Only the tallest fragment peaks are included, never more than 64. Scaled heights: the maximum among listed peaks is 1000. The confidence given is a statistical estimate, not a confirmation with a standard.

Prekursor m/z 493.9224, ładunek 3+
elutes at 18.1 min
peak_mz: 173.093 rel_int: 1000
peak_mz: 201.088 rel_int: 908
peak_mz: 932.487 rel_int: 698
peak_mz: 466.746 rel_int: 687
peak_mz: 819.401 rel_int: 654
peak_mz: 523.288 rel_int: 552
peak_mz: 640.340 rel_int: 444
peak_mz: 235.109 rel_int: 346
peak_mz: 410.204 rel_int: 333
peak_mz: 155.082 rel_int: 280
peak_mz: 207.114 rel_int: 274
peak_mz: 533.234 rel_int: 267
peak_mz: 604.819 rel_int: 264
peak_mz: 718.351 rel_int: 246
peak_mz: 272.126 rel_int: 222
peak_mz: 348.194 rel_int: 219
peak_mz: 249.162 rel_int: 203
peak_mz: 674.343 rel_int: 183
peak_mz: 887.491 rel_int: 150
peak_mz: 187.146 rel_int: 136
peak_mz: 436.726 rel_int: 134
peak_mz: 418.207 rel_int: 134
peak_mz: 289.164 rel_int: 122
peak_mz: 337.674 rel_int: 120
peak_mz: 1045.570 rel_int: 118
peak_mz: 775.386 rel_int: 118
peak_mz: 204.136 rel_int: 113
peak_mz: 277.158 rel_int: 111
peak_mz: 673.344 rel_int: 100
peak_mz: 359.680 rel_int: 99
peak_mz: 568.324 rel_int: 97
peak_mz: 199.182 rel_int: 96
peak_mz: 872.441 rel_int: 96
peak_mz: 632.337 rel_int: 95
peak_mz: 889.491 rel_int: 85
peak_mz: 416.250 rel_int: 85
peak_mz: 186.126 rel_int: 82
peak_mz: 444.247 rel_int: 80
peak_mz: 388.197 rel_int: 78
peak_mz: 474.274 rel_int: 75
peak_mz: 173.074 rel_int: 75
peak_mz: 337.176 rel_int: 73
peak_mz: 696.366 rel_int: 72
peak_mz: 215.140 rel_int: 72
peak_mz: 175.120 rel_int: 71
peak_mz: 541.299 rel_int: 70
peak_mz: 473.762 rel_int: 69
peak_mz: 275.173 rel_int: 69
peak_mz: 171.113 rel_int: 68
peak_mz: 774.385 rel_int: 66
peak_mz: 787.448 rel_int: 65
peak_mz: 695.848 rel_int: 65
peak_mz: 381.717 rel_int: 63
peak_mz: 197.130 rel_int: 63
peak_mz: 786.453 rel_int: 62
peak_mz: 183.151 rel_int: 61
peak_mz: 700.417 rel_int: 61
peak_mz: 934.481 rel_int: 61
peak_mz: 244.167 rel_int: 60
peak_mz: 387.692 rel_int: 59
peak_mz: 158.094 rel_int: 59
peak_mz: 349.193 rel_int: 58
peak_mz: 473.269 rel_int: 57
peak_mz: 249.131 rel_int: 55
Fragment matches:
m/z 175.120: y1
m/z 289.164: y3
m/z 418.207: y4
m/z 533.234: y5
m/z 718.351: y6
m/z 359.680: y6^2
m/z 819.401: y7
m/z 410.204: y7^2
m/z 932.487: y8
m/z 466.746: y8^2
m/z 1045.570: y9
m/z 523.288: y9^2
m/z 604.819: y10^2
m/z 640.340: y11^2
m/z 201.088: b2
m/z 272.126: b3
m/z 158.094: y1-NH3
m/z 173.093: a2
m/z 187.146: internal-LT-CO
m/z 197.130: internal-LT-H2O
m/z 207.114: internal-AY-CO
m/z 215.140: internal-LT
m/z 235.109: internal-AY
m/z 249.162: internal-YI-CO
m/z 277.158: internal-YI
m/z 348.194: internal-AYI
Suggested sequence: AEAYILTK(cam)DEGGR (good, 90%)
Molecular formula: C63H102N18O23 | Calculated mass: 1478.7365 Da | Mass error: +6.0 ppm | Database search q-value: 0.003 | Residues the ladder does not order: A1-E2

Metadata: Species in the dataset: Methylocystis rosea SV97 and Methylocapsa palsarum. The sample: strain: MG08; material: cells from filter culture. Digestion enzyme: trypsin. MS/MS on Orbitrap Exploris 480, fragmentation by HCD.